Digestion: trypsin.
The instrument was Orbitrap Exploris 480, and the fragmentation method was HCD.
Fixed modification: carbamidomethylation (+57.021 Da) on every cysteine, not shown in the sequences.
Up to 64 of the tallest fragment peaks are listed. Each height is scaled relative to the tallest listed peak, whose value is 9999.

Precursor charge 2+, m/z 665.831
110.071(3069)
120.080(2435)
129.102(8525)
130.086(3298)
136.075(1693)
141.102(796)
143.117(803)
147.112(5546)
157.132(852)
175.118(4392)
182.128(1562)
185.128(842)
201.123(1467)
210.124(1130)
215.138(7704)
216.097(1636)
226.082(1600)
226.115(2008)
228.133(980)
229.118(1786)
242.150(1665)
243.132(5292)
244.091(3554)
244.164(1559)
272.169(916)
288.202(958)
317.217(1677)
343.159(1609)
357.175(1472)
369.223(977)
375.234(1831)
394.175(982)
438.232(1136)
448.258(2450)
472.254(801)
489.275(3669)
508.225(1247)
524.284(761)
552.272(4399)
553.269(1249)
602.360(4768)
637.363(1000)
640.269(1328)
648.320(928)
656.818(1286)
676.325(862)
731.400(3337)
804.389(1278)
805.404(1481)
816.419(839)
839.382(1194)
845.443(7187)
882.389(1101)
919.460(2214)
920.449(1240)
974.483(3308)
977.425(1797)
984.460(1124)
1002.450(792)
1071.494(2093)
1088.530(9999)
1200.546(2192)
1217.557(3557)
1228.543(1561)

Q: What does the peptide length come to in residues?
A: It contains 11 residues.

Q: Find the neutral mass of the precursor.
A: By the relation M = (m/z − 1.00728) × 2, M is 1329.647 Da.

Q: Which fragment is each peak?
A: y1 at 175.118, internal SL at 201.123, a2 at 215.138, internal EN-CO at 216.097, internal EN-H2O at 226.082, internal LN at 228.133, b2 at 243.132, internal EN at 244.091, y2 at 288.202, b3 at 357.175, y3 at 375.234, y4-NH3 at 472.254, y4 at 489.275, y5 at 602.360, prec-H2O(2+) at 656.818, y6 at 731.400, y7 at 845.443, y8 at 974.483, y9-NH3 at 1071.494, y9 at 1088.530, y10-NH3 at 1200.546, y10 at 1217.557

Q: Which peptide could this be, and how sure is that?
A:
#1 IENENELNSLR (99%)

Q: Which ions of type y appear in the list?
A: y1, y2, y3, y4, y5, y6, y7, y8, y9 and y10.

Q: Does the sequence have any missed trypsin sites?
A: None present.

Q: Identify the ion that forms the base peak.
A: m/z: 1088.530 | Ion: y9 | Description: the last 9 residues (NENELNSLR), charge 1+